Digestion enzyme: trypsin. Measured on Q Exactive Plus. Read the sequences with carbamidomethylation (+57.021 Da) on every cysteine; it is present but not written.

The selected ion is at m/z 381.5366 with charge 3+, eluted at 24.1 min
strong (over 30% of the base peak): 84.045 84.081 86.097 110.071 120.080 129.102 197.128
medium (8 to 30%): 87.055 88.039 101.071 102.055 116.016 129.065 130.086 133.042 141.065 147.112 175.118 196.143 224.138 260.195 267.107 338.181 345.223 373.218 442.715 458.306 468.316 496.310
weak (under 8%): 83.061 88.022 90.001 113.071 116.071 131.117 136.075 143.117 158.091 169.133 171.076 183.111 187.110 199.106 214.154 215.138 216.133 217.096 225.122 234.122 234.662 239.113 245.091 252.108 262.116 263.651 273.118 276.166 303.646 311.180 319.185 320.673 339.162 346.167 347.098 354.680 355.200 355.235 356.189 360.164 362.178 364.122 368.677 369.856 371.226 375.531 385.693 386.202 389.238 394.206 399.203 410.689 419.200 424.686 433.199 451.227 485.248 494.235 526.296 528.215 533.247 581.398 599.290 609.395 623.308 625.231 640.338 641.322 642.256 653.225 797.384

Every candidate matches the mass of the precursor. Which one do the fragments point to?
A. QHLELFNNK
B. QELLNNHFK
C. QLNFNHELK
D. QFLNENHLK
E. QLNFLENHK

(C)
The counts of b and y ions that match are 1 for A, 1 for B, 10 for C, 4 for D and 6 for E.

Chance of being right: 99%
Assignments: 84.045 is imm(E-H2O), 84.081 is imm(K-NH3), 86.097 is imm(L/I), 87.055 is imm(N), 101.071 is a1, 102.055 is imm(E), 110.071 is imm(H), 120.080 is imm(F), 129.102 is y1-H2O, 130.086 is y1-NH3, 147.112 is y1, 214.154 is a2, 224.138 is b2-H2O, 225.122 is b2-NH3, 260.195 is y2, 263.651 is y4^2, 320.673 is y5^2, 338.181 is b3-H2O, 339.162 is b3-NH3, 356.189 is b3, 368.677 is b6-H2O^2, 371.226 is y3-H2O, 375.531 is parent-H2O^3, 385.693 is y6-NH3^2, 389.238 is y3, 394.206 is y6^2, 433.199 is b7-H2O^2, 442.715 is y7-NH3^2, 451.227 is y7^2, 485.248 is b4-H2O, 494.235 is int(NHEL), 526.296 is y4, 528.215 is int(FNHE), 599.290 is b5-H2O, 623.308 is y5-NH3, 640.338 is y5